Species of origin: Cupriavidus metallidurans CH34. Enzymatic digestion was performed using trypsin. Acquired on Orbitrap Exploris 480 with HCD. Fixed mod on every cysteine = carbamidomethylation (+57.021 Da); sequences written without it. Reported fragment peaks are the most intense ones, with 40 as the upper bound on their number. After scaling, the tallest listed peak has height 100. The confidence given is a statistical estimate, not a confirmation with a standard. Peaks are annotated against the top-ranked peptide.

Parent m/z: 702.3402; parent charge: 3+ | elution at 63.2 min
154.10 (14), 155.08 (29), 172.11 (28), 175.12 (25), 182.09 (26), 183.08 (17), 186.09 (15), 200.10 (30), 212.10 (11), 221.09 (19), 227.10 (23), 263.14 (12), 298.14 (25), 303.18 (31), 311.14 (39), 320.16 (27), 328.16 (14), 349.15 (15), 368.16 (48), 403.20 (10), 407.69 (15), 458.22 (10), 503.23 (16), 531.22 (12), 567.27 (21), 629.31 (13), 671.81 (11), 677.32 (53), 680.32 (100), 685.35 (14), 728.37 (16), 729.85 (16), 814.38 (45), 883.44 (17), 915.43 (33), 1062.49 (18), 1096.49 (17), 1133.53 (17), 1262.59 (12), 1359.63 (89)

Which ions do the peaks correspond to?
a2 172.11; y1 175.12; b2-H2O 182.09; b2-NH3 183.08; int. QG 186.09; b2 200.10; int. GY 221.09; int. PE 227.10; int. YV 263.14; int. PEA 298.14; y2 303.18; b3-NH3 311.14; int. GYV 320.16; b3 328.16; int. QGY 349.15; b4-NH3 368.16; y7(2+) 407.69; y8(2+) 458.22; b5-NH3 531.22; y10(2+) 567.27; b6-H2O 629.31; y12-NH3(2+) 671.81; y6 677.32; y12(2+) 680.32; b7-H2O 728.37; y13(2+) 729.85; y7 814.38; y8 915.43; y9 1062.49; y10 1133.53; y11 1262.59; y12 1359.63

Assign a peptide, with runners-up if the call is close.
QAQGYVVPEAFTHGTSEQR [99%]

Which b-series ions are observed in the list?
b2 and b3.